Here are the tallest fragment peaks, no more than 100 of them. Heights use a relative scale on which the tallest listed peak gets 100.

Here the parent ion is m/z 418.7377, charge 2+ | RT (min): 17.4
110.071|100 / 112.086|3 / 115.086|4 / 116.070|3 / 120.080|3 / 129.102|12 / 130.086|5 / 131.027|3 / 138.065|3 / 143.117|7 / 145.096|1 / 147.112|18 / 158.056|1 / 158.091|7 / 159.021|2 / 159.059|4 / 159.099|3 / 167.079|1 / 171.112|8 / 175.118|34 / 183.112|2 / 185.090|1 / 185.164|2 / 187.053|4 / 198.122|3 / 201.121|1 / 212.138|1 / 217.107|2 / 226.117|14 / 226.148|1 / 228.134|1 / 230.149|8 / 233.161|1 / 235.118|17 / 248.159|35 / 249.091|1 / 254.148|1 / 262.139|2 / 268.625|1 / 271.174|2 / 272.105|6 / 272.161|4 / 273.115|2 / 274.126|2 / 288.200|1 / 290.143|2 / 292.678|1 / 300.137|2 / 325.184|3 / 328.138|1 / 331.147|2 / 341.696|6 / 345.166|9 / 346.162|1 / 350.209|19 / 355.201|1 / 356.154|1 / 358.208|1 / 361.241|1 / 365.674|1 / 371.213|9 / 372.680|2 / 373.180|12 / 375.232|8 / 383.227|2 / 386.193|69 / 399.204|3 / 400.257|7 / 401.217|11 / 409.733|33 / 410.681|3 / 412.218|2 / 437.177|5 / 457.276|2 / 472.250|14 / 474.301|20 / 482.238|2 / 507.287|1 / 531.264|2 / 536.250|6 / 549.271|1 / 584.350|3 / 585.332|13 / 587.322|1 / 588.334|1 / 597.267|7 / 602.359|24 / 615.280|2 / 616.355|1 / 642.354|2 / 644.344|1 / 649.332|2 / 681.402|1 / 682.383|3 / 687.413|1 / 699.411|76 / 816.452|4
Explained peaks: 175.118 -> y_1 +R; 288.200 -> y_2 +I; 375.232 -> y_3 +S; 474.301 -> y_4 +V; 602.359 -> y_5 +Q; 699.411 -> y_6 +P; 350.209 -> y_6^2+; 235.118 -> b_2 +HP; 549.271 -> b_5 +QVS; 158.091 -> y_1-NH3; 271.174 -> y_2-NH3; 358.208 -> y_3-NH3; 457.276 -> y_4-NH3; 584.350 -> y_5-H2O; 585.332 -> y_5-NH3; 292.678 -> y_5-H2O^2+; 681.402 -> y_6-H2O; 682.383 -> y_6-NH3; 341.696 -> y_6-NH3^2+; 217.107 -> b_2-H2O; 345.166 -> b_3-H2O; 531.264 -> b_5-H2O; 644.344 -> b_6-H2O; 409.733 -> parent-H2O^2+; 183.112 -> int SI-H2O; 198.122 -> int PQ-CO; 201.121 -> int SI; 226.117 -> int PQ; 228.134 -> int QV; 325.184 -> int PQV; 412.218 -> int PQVS; 110.071 -> immonium H; 112.086 -> immonium R-NH3
First choice: HPQVSIR
How sure: 0.99
Modifications: none | Elemental formula: C36H61N13O10 | Monoisotopic mass: 835.4664 Da | Precursor error: -6.7 ppm | Matched intensity: 56% | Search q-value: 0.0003

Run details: Protease for the digest: trypsin. Instrument and fragmentation method: Orbitrap Exploris 480, HCD.